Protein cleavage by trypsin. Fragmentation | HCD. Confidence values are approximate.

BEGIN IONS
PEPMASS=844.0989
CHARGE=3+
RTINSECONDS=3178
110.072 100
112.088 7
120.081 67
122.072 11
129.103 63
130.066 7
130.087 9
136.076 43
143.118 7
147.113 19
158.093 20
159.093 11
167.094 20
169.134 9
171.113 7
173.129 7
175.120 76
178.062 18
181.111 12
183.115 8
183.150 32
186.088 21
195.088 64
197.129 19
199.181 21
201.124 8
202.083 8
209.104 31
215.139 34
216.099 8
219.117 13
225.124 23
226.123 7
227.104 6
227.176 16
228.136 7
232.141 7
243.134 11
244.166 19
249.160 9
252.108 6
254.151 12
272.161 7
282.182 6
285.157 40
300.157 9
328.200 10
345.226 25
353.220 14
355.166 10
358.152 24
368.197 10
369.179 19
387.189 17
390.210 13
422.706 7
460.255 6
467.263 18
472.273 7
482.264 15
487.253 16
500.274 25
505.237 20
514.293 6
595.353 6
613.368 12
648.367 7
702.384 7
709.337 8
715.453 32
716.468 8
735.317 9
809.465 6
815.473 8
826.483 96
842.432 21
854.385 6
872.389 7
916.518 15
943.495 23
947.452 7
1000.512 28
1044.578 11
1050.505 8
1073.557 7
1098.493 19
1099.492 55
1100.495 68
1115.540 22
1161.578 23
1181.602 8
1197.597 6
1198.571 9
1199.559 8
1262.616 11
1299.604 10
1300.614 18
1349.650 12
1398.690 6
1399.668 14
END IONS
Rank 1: HAGGPWELGLTETHQTLIEN(+0.98)GLR [probable]
Modifications: deamidation on N20
Precursor mass error: +5.4 ppm
Bond coverage: 10 of 22
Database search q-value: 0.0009
Measured neutral mass: 2529.275 Da
Peaks accounted for: immonium H at 110.072 | immonium R-NH3 at 112.088 | y1-NH3+ at 158.093 | immonium W at 159.093 | y1+ at 175.120 | a2+ at 181.111 | internal AGG at 186.088 | b2+ at 209.104 | internal GLT-H2O at 254.151 | internal GLT at 272.161 | internal ELG at 300.157 | y3-NH3+ at 328.200 | y3+ at 345.226 | y4+ at 460.255 | y6+ at 702.384 | b7+ at 735.317 | y7+ at 815.473 | y8+ at 916.518 | b10-H2O+ at 1000.512 | y9+ at 1044.578 | y21++ at 1161.578 | b13+ at 1349.650